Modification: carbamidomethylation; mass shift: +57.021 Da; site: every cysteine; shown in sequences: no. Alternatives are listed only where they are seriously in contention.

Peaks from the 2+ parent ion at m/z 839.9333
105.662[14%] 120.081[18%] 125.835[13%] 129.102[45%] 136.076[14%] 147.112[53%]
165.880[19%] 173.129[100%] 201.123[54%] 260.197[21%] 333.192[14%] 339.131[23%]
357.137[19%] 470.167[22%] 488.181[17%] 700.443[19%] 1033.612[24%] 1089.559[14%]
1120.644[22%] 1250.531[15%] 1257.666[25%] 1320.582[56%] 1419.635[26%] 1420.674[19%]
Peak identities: 1320.582: b15+, 147.112: y1+, 129.102: y1-H2O+, 1033.612: y11+, 339.131: b4-H2O+, 470.167: b5-H2O+, 1120.644: y12+, 260.197: y2+, 700.443: y8+, 357.137: b4+, 488.181: b5+
Candidate: [-17.0265]-QGTSMASPHVAGAAAVIK
Match probability: 0.90
Mods: cyclisation to pyroglutamate on the N-terminus; Elemental formula: C72H119N21O23S; Theoretical neutral mass: 1677.8508 Da; Mass error: +0.7 ppm; Cleavages seen: 8 of 17; Neutral mass: 1677.852 Da; Order not shown by the fragments: Q1-S4, P8-V10, A11-A15

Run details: The sample was obtained from Bacillus amyloliquefaciens. Sample conditions: strain: Ba168 (CGMCC 6462); material: culture supernatant proteins; medium: inorganic nitrogen medium (glucose, ammonium sulfate); time: 72 h; extract: ammonium sulfate precipitate, tryptic digest. Digestion enzyme: trypsin. MS used: Q Exactive.